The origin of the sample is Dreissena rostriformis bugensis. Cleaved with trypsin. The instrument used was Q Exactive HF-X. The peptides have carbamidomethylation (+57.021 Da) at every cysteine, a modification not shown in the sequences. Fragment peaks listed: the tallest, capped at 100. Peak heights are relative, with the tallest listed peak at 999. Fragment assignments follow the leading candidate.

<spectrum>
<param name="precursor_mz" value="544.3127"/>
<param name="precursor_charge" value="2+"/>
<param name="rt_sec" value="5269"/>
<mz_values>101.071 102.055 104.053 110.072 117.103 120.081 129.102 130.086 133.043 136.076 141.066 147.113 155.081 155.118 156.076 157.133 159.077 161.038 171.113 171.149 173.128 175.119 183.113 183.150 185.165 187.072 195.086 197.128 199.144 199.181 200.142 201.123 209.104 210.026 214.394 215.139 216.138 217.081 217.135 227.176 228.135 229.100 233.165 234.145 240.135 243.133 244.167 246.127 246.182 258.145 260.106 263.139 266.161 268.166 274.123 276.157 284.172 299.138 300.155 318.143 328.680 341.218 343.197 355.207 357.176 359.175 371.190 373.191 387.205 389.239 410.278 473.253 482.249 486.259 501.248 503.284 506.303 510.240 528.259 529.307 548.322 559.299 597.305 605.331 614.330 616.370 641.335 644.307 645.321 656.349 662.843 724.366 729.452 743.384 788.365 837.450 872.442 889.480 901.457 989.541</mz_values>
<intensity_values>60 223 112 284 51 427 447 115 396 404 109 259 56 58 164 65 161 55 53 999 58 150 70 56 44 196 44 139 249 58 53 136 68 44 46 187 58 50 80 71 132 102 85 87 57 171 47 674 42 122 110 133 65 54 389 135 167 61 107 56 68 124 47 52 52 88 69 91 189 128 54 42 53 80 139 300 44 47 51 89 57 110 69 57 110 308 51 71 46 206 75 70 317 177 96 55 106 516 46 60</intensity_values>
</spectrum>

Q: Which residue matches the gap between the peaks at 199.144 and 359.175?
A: Observed 160.031, residue mass 160.031, matched to cysteine (C) with carbamidomethylation.

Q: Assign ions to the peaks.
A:
171.149,a2
889.480,y7
129.102,y1-H2O
133.043,imm. C(cam)
729.452,y6
616.370,y5
503.284,y4
147.113,y1
199.144,b2
102.055,imm. E
387.205,internal-CLI
501.248,internal-CLIN
276.157,y2
389.239,y3
341.218,internal-LIN
258.145,y2-H2O
130.086,y1-NH3
373.191,internal-VCL
359.175,b3
486.259,y4-NH3
357.176,internal-NLE

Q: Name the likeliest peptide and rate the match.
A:
1. VVCLINLEK (confidence 99%)

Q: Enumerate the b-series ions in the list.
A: b2 and b3.

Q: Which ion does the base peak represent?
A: mz=171.149; ion=a2; description=the first 2 residues (VV), charge 1+, minus CO

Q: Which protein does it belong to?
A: Signal recognition particle subunit SRP72 (DPMN_163156, A0A9D4IUX8, Dreissena polymorpha), residues 51 to 59.